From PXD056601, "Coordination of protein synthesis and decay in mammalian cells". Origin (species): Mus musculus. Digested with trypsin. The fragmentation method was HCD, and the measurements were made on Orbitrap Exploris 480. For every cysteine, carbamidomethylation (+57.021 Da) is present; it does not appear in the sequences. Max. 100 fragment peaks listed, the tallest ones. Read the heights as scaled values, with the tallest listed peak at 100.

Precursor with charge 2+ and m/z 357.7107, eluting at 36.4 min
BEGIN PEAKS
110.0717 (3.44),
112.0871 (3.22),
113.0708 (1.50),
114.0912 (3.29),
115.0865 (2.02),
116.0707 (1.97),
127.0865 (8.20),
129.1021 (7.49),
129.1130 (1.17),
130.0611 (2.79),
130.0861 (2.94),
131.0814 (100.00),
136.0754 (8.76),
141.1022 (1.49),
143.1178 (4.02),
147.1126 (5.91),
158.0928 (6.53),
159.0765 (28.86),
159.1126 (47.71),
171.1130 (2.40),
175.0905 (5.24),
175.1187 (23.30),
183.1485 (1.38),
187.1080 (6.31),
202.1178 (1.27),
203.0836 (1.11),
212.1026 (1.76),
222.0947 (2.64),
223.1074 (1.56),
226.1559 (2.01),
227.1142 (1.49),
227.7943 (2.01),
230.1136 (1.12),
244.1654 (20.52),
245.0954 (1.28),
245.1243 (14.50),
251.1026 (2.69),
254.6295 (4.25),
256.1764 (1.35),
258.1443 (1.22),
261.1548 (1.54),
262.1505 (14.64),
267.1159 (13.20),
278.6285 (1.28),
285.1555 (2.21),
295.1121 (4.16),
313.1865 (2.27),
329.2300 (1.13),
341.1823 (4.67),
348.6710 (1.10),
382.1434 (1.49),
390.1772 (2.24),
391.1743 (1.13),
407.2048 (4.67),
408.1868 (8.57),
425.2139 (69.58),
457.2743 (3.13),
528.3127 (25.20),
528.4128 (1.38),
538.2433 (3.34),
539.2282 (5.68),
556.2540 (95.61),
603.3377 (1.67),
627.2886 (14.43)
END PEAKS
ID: SVAVNPK
Confidence: favoured
Matched peaks: 147.11 (y1), 244.17 (y2), 457.27 (y4), 528.31 (y5), 187.11 (b2), 258.14 (b3), 129.10 (y1-H2O), 130.09 (y1-NH3), 226.16 (y2-H2O), 341.18 (y3-NH3), 159.11 (a2)